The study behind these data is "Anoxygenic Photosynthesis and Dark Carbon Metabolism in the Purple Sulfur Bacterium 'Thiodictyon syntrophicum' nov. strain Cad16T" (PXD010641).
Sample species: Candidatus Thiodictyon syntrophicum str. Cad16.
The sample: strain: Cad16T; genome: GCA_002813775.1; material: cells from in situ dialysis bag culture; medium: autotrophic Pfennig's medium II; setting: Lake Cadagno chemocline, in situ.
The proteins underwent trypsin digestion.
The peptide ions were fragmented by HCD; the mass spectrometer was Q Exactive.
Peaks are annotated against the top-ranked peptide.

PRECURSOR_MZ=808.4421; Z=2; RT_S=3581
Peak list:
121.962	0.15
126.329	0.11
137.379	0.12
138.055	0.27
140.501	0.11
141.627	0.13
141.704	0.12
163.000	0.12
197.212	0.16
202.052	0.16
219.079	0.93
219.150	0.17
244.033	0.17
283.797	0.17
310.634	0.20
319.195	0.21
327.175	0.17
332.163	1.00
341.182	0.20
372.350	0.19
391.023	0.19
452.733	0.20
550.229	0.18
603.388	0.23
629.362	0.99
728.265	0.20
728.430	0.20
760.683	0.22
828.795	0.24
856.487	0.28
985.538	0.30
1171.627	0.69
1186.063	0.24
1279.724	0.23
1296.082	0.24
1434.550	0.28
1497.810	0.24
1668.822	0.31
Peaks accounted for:
219.079,b2
319.195,y3
332.163,b3
629.362,y7
728.430,y8
856.487,y10
985.538,y11
1171.627,y13
Best candidate: AM[+15.9949]LISVEGAVGPGVTAK [0.99]
Modified residues: oxidation on M2 | Chemical formula: C70H122N18O23S | Monoisotopic mass: 1614.8651 Da | Error: +2.8 ppm | Explained intensity: 45% | Bonds covered: 8 of 16 | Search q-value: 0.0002 | Protein: 3-isopropylmalate dehydratase large subunit (leuC, A0A2K8U8L5) | Protein positions: 166-182 | Species: Candidatus Thiodictyon | Measured neutral mass: 1614.870 Da